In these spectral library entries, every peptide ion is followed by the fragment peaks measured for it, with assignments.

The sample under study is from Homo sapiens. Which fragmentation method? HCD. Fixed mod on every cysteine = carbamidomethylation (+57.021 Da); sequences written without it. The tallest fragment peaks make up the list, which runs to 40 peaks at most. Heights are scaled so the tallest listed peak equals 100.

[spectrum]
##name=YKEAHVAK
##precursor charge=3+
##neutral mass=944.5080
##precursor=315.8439
136.076 / 100 (imm(Y))
284.010 / 85
129.103 / 73 (y1-H2O+)
216.124 / 28
147.113 / 23 (y1+)
320.136 / 23 (internal EAH-H2O)
130.087 / 22 (y1-NH3+)
110.072 / 21 (imm(H))
218.151 / 21 (y2+)
274.015 / 19
119.050 / 15
338.146 / 15 (internal EAH)
308.173 / 14 (internal AHV)
466.243 / 12 (internal KEAH)
419.204 / 12
256.005 / 11
209.104 / 11
654.359 / 10 (y6+)
237.135 / 10
318.678 / 10 (y6-H2O++)
449.215 / 9
391.211 / 8
437.216 / 7 (internal EAHV)
629.307 / 7 (b5+)
525.314 / 6 (y5+)
508.254 / 6
290.162 / 6
247.145 / 6
176.092 / 6
366.143 / 6
421.216 / 6
227.643 / 5 (y4++)
454.280 / 5 (y4+)
200.140 / 5 (y2-H2O+)
265.999 / 5
209.140 / 5
636.352 / 4 (y6-H2O+)
565.311 / 4
292.141 / 4
490.241 / 3
Estimated confidence: confident

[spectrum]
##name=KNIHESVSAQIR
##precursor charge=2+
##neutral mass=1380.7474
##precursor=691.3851
889.479 / 100 (y8+)
1026.538 / 97 (y9+)
760.435 / 80 (y7+)
682.875 / 60 (precursor-NH3++)
513.772 / 47 (y9++)
627.337 / 40 (y11++)
493.292 / 34 (b4+)
1139.620 / 29 (y10+)
574.334 / 29 (y5+)
356.232 / 26 (b3+)
682.381 / 25 (precursor-H2O++)
622.333 / 22 (b5+)
673.404 / 19 (y6+)
129.103 / 18
175.120 / 17 (y1+)
565.630 / 17
570.314 / 17 (y10++)
465.296 / 15 (a4+)
110.072 / 13 (imm(H))
226.120 / 13 (b2-NH3+)
243.147 / 11 (b2+)
1264.647 / 10
328.236 / 10 (a3+)
339.206 / 9 (b3-NH3+)
338.220 / 9 (b3-H2O+)
565.963 / 9
1253.679 / 8
618.826 / 8 (y11-NH3++)
565.297 / 8
1265.634 / 7
251.152 / 7 (internal IH)
267.110 / 7 (internal HE)
808.438 / 7 (b7+)
487.301 / 7 (y4+)
629.300 / 7
200.141 / 6
313.026 / 6
1094.562 / 6 (b10+)
365.194 / 6 (internal NIH)
208.109 / 6
Estimated confidence: confident

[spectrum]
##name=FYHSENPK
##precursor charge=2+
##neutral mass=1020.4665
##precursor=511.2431
120.082 / 100 (imm(F))
356.176 / 83 (y6++)
110.072 / 81 (imm(H))
574.286 / 76 (y5+)
136.076 / 74 (imm(Y))
711.346 / 52 (y6+)
244.167 / 49 (y2+)
283.146 / 47 (a2+)
347.171 / 32 (y6-H2O++)
129.103 / 32 (y1-H2O+)
468.184 / 32 (internal HSEN)
175.120 / 31
655.356 / 28
402.673 / 25
438.665 / 22
159.077 / 22
225.099 / 21 (internal HS)
389.253 / 20
249.161 / 20
226.156 / 18 (y2-H2O+)
518.295 / 18
358.210 / 17 (y3+)
147.114 / 15 (y1+)
301.130 / 15 (internal YH)
448.199 / 15 (b3+)
744.405 / 14
156.078 / 14
430.195 / 13
447.180 / 12
693.338 / 10 (y6-H2O+)
450.176 / 10
437.708 / 10 (y7++)
487.253 / 9 (y4+)
207.089 / 9 (internal HS-H2O)
874.415 / 9 (y7+)
502.720 / 9
130.087 / 9 (y1-NH3+)
235.084 / 8
770.381 / 8
341.184 / 8 (y3-NH3+)
Estimated confidence: confident

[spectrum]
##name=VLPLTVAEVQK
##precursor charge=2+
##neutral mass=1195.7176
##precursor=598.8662
774.435 / 100 (y7+)
183.149 / 79 (internal LP-CO)
185.165 / 75 (a2+)
492.789 / 62 (y9++)
984.573 / 50 (y9+)
211.144 / 48 (internal LP)
483.784 / 31 (y9-H2O++)
887.519 / 30 (y8+)
574.319 / 26 (y5+)
673.388 / 23 (y6+)
213.160 / 23 (b2+)
312.191 / 16 (internal PLT)
147.113 / 15 (y1+)
611.340 / 13 (internal PLTVAE)
294.181 / 12 (internal PLT-H2O)
129.102 / 12 (y1-H2O+)
120.081 / 11
374.239 / 10 (y3+)
275.171 / 10 (y2+)
286.176 / 10
124.039 / 10
503.281 / 9 (y4+)
710.408 / 8
757.436 / 8
101.071 / 8 (imm(Q))
258.145 / 7 (y2-NH3+)
136.076 / 7
856.417 / 7
393.249 / 7
130.086 / 7 (y1-NH3+)
984.477 / 5
411.259 / 5 (internal PLTV)
510.256 / 5
967.453 / 5
785.379 / 5
110.072 / 5
310.212 / 5 (b3+)
483.739 / 5
228.134 / 5 (internal VQ)
482.297 / 5 (internal PLTVA)
Estimated confidence: confident